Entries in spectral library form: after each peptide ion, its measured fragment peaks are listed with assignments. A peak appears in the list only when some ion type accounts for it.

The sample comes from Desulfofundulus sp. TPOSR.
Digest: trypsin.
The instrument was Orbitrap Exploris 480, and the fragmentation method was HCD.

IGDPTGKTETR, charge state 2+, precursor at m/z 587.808
171.113|6 = b2;175.120|5 = y1;199.110|3 = internal PT;276.168|17 = y2;286.142|10 = b3
384.227|2 = internal PTGK;387.713|2 = y7-H2O(2+);396.716|8 = y7(2+);405.215|2 = y3;436.237|6 = y8-H2O(2+)
445.242|100 = y8(2+);466.232|2 = b5-H2O;493.753|2 = y9-H2O(2+);494.250|2 = y9-H2O(2+) M+1;502.756|17 = y9(2+)
506.260|10 = y4;522.266|3 = y10-H2O(2+);531.267|30 = y10(2+);578.805|9 = p-H2O(2+);614.317|3 = internal PTGKTE
634.356|4 = y5;691.375|23 = y6;792.424|15 = y7;872.448|2 = y8-NH3;889.479|32 = y8
899.448|5 = b9;1004.505|4 = y9;1061.528|8 = y10
Reliability: 99%

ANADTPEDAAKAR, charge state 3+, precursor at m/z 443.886
158.093|18 = a2;169.061|23 = b2-NH3;175.120|62 = y1;186.088|43 = b2;429.229|100 = y8(2+)
470.750|15 = y9-H2O(2+);479.755|26 = y9(2+);516.328|15 = y5;572.784|13 = y11(2+);613.341|15 = y6-H2O
631.353|33 = y6;760.393|25 = y7;857.449|44 = y8
Reliability: 99%